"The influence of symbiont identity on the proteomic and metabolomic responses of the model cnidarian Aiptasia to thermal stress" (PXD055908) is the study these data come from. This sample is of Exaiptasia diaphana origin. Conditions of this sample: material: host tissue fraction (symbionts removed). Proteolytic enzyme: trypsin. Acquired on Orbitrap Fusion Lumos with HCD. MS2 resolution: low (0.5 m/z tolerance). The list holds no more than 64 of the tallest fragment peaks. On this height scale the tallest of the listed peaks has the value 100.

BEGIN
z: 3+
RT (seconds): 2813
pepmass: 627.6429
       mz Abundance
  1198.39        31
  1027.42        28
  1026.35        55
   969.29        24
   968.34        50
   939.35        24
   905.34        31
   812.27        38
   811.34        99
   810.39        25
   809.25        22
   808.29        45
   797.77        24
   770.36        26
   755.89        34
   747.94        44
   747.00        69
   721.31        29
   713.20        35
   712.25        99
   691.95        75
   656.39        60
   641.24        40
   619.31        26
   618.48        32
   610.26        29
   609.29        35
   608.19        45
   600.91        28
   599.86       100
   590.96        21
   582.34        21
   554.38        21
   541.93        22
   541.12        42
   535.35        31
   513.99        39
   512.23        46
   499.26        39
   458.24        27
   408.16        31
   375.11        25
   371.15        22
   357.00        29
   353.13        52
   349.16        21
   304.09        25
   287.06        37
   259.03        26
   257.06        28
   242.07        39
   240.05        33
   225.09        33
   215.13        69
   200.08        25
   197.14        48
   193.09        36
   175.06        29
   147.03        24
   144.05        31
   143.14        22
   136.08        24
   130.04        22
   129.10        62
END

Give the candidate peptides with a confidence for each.
1. ELQQALD[+57.0215]SQVAEHAER: 0.90

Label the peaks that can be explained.
175.06 → y1+
215.13 → a2+
225.09 → b2-H2O+
257.06 → y4++
304.09 → y2+
353.13 → b3-H2O+
371.15 → b3+
375.11 → y3+
499.26 → b4+
512.23 → y4+
513.99 → y9++
590.96 → y10-H2O++
599.86 → y10++
641.24 → y5+
656.39 → y11++
691.95 → y12++
712.25 → y6+
713.20 → y6+ M+1
755.89 → y13++
811.34 → y7+
812.27 → y7+ M+1
939.35 → y8+
1026.35 → y9+
1027.42 → y9+ M+1
1198.39 → y10+

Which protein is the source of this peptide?
Uncharacterized protein (A0A913WWE5), residues 2274 to 2289.

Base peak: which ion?
m/z 599.86 is y10++: the last 10 residues (DSQVAEHAER), charge 2+.

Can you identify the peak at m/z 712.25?
m/z 712.25 is assigned as y6+, that is, the last 6 residues (AEHAER), charge 1+.